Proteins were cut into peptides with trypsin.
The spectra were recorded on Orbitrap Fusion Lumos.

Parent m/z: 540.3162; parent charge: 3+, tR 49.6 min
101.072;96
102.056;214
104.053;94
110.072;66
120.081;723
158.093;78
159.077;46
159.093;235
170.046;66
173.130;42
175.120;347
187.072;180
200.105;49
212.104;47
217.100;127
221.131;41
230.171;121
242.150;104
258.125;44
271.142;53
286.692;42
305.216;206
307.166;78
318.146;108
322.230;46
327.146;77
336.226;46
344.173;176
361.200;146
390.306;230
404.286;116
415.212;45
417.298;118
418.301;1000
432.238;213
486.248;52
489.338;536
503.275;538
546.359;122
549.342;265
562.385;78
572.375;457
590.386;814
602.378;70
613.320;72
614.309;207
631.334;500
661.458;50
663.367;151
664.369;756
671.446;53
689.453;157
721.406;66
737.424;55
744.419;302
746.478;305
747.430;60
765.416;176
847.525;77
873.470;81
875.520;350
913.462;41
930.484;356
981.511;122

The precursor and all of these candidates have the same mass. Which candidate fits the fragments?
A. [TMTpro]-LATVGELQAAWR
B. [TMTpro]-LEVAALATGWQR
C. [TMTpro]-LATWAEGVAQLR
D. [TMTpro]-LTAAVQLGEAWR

Option A, [TMTpro]-LATVGELQAAWR. Matching b and y ions: 14 for A, 2 for B, 4 for C and 5 for D.

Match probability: 99%
What each peak is: imm(Q) = 101.07, imm(E) = 102.06, y1-NH3 = 158.09, int(GE-CO) = 159.08, imm(W) = 159.09, y1 = 175.12, int(GE) = 187.07, int(QA) = 200.11, int(LQ) = 242.15, int(AW) = 258.13, int(QAA) = 271.14, intact tag = 305.22, y2-NH3 = 344.17, y2 = 361.20, a1 = 390.31, y3-NH3 = 415.21, b1 = 418.30, y3 = 432.24, y4-NH3 = 486.25, b2 = 489.34, y4 = 503.28, b3-H2O = 572.38, b3 = 590.39, y5-NH3 = 614.31, y5 = 631.33, a4 = 661.46, b4-H2O = 671.45, b4 = 689.45, y6 = 744.42, b5 = 746.48, a6 = 847.53, y7 = 873.47, b6 = 875.52, y8-NH3 = 913.46, y8 = 930.48